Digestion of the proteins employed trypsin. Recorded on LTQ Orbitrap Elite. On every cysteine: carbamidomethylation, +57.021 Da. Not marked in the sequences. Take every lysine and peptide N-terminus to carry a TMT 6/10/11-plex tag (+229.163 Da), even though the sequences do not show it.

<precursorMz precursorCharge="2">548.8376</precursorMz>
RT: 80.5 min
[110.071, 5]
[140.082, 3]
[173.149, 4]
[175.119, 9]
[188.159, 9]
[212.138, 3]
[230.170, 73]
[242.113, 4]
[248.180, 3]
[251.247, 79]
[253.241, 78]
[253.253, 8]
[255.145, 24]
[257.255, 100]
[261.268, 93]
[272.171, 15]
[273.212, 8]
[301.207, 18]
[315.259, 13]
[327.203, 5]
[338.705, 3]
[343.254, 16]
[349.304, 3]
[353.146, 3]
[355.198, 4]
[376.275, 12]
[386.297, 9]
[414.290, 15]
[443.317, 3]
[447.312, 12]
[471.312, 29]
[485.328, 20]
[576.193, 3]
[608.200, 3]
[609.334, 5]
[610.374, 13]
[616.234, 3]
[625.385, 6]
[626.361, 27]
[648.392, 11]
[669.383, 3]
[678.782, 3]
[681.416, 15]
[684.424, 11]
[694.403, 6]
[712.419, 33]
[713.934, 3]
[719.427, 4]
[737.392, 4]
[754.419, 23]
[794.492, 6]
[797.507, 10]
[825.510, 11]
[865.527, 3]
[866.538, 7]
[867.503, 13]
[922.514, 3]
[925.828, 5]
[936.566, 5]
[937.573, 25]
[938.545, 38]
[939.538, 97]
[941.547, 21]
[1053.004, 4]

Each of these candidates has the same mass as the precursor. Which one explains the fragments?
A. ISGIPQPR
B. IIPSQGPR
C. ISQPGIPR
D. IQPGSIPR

IQPGSIPR, candidate D.

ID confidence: 99%
What each peak is:
| m/z | ion |
|---|---|
| 175.119 | y(1) |
| 230.170 | cleaved tag |
| 242.113 | int(PGS) |
| 255.145 | y(2)-NH3 |
| 272.171 | y(2) |
| 315.259 | a(1) |
| 343.254 | b(1) |
| 355.198 | int(PGSI) |
| 443.317 | a(2) |
| 471.312 | b(2) |
| 609.334 | y(6)-NH3 |
| 625.385 | b(4) |
| 626.361 | y(6) |
| 684.424 | a(5) |
| 694.403 | b(5)-H2O |
| 712.419 | b(5) |
| 737.392 | y(7)-NH3 |
| 754.419 | y(7) |
| 797.507 | a(6) |
| 825.510 | b(6) |